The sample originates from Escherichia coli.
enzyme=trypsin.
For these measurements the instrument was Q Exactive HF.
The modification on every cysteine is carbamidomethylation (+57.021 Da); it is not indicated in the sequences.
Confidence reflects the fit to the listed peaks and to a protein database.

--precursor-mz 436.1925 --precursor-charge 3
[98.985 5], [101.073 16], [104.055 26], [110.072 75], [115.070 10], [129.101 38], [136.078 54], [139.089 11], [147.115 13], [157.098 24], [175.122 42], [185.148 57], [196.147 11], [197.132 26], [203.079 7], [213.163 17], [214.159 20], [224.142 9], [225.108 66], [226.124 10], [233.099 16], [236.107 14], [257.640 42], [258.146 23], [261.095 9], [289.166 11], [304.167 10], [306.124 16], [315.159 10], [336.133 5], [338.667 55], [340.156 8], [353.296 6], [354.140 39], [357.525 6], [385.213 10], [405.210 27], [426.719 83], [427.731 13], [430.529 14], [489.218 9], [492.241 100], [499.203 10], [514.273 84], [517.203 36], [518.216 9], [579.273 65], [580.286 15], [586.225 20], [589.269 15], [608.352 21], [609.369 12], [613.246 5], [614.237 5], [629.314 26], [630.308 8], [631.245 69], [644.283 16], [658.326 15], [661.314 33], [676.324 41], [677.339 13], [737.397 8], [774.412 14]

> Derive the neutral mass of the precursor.
Applying (m/z − 1.00728) × 3 yields 1305.556 Da.

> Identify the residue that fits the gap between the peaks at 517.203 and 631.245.
Measured gap 114.042 versus residue mass 114.043: a match to asparagine (N).

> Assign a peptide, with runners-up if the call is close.
HSEYNPSSTER
ID confidence: 99%
Alternatives: nothing close

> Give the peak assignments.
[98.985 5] [n/a], [101.073 16] [n/a], [104.055 26] [n/a], [110.072 75] [immonium H], [115.070 10] [n/a], [129.101 38] [n/a], [136.078 54] [immonium Y], [139.089 11] [n/a], [147.115 13] [n/a], [157.098 24] [n/a], [175.122 42] [y1], [185.148 57] [n/a], [196.147 11] [n/a], [197.132 26] [n/a], [203.079 7] [n/a], [213.163 17] [n/a], [214.159 20] [n/a], [224.142 9] [n/a], [225.108 66] [n/a], [226.124 10] [n/a], [233.099 16] [n/a], [236.107 14] [n/a], [257.640 42] [n/a], [258.146 23] [n/a], [261.095 9] [n/a], [289.166 11] [n/a], [304.167 10] [n/a], [306.124 16] [n/a], [315.159 10] [n/a], [336.133 5] [b3-H2O], [338.667 55] [y6(2+)], [340.156 8] [n/a], [353.296 6] [n/a], [354.140 39] [b3], [357.525 6] [n/a], [385.213 10] [n/a], [405.210 27] [y3], [426.719 83] [n/a], [427.731 13] [n/a], [430.529 14] [n/a], [489.218 9] [n/a], [492.241 100] [y4], [499.203 10] [n/a], [514.273 84] [n/a], [517.203 36] [b4], [518.216 9] [n/a], [579.273 65] [y5], [580.286 15] [n/a], [586.225 20] [n/a], [589.269 15] [n/a], [608.352 21] [n/a], [609.369 12] [n/a], [613.246 5] [n/a], [614.237 5] [n/a], [629.314 26] [n/a], [630.308 8] [n/a], [631.245 69] [b5], [644.283 16] [n/a], [658.326 15] [n/a], [661.314 33] [n/a], [676.324 41] [y6], [677.339 13] [n/a], [737.397 8] [n/a], [774.412 14] [n/a]

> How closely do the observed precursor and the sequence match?
The theoretical m/z is 436.1935, which gives an error of -2.2 ppm.

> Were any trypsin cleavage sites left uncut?
Zero.